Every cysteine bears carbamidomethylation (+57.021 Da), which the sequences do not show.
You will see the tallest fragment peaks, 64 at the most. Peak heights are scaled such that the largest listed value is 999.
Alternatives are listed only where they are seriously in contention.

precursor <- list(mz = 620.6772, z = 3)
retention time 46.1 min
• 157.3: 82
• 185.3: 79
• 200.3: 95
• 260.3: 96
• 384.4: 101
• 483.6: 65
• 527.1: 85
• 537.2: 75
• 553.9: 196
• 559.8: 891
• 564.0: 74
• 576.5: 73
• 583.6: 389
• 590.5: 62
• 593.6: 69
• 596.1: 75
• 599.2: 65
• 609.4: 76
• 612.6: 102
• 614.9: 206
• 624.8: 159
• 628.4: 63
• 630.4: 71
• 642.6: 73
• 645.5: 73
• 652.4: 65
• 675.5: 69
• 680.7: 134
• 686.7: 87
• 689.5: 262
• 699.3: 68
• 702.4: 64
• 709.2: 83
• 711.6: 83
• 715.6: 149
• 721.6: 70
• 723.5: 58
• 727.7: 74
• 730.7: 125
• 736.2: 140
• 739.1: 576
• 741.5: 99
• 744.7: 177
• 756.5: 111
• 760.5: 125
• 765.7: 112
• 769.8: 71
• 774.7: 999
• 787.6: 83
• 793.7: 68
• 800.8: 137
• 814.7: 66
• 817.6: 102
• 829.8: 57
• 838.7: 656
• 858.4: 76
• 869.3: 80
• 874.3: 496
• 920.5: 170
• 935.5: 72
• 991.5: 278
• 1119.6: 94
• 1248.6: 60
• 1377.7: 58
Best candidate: IAKAVEEKACNCLLLK, firm
Modified residues: only the fixed ones
Theoretical neutral mass: 1859.0009 Da
Bond coverage: 12 of 15
Organism: Pogona vitticeps
Neutral mass: 1859.010 Da
Annotation: [(157.3, "b3^2+"), (185.3, "b2"), (260.3, "y2"), (384.4, "b4"), (612.6, "b6"), (614.9, "parent-18^3+"), (624.8, "y10^2+"), (628.4, "y5-18"), (689.5, "y11^2+"), (723.5, "b7-18"), (739.1, "y12^2+"), (741.5, "b7"), (744.7, "b13^2+"), (760.5, "y6"), (765.7, "y13-18^2+"), (774.7, "y13^2+"), (838.7, "y14^2+"), (874.3, "y15^2+"), (920.5, "y7"), (991.5, "y8"), (1119.6, "y9"), (1248.6, "y10"), (1377.7, "y11")]

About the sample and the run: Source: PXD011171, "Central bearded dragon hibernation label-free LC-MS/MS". The sample was sourced from Pogona vitticeps. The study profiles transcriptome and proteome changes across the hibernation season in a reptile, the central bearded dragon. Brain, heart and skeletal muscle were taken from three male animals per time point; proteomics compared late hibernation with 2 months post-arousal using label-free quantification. The proteins underwent trypsin digestion. Mass spectrometer: Orbitrap Fusion Lumos. Fragment tolerance: 0.5 m/z.